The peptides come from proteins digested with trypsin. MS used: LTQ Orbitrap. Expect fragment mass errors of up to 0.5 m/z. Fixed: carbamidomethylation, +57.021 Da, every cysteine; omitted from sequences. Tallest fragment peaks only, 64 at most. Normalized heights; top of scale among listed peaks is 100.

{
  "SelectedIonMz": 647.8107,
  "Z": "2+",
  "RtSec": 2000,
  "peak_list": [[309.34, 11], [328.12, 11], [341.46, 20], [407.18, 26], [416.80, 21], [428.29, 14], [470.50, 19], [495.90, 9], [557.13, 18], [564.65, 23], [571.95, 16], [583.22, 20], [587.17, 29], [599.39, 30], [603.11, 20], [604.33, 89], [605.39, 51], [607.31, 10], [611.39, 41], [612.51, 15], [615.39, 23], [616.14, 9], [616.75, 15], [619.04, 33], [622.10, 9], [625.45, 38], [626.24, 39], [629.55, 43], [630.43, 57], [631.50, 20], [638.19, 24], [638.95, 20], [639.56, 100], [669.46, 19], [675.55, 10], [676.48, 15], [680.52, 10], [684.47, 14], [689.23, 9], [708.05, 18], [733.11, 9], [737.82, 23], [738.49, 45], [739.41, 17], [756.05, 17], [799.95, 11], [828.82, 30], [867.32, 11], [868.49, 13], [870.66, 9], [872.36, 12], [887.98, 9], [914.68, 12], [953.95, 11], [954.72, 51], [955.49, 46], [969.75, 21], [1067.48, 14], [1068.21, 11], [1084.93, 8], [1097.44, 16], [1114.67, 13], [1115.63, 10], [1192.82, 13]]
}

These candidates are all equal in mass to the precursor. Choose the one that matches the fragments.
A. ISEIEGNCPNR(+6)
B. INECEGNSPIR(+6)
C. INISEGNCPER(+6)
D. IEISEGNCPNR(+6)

INISEGNCPER(+6) (C).

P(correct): 99%
Peak labels: 407.18 [y3] | 738.49 [y6] | 867.32 [y7] | 954.72 [y8] | 1067.48 [y9] | 428.29 [b4] | 1114.67 [b10] | 341.46 [b3 or y5 2+] | 739.41 [y6 isotope] | 1115.63 [b10 isotope]